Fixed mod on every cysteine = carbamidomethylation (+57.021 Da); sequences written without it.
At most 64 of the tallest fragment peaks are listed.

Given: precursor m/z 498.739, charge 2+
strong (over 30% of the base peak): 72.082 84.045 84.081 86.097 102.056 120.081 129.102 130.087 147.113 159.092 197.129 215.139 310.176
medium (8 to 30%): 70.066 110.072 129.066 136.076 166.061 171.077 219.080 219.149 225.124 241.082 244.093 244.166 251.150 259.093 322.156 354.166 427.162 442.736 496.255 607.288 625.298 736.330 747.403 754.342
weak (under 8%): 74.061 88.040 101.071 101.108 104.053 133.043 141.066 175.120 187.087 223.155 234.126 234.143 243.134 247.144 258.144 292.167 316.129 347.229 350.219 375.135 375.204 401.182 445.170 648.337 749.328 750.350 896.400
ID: ELEEWYK
Estimated probability: 99%
Formula: C47H65N9O15
Theoretical neutral mass: 995.4600 Da
Cleavages seen: 5 of 6
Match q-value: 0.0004
Precursor neutral mass: 995.463 Da
Peak labels: 84.045 imm(E-H2O), 84.081 imm(K-NH3), 86.097 imm(L/I), 101.108 imm(K), 102.056 a1+, 129.102 y1-H2O+, 130.087 y1-NH3+, 136.076 imm(Y), 147.113 y1+, 159.092 imm(W), 215.139 a2+, 225.124 b2-H2O+, 241.082 int(EE-H2O), 243.134 b2+, 259.093 int(EE), 292.167 y2-H2O+, 310.176 y2+, 316.129 int(EW), 354.166 b3-H2O+, 427.162 int(EEW-H2O), 445.170 int(EEW), 496.255 y3+, 607.288 y4-H2O+, 625.298 y4+, 736.330 y5-H2O+, 754.342 y5+

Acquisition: Protein cleavage by trypsin. The fragments were produced by HCD.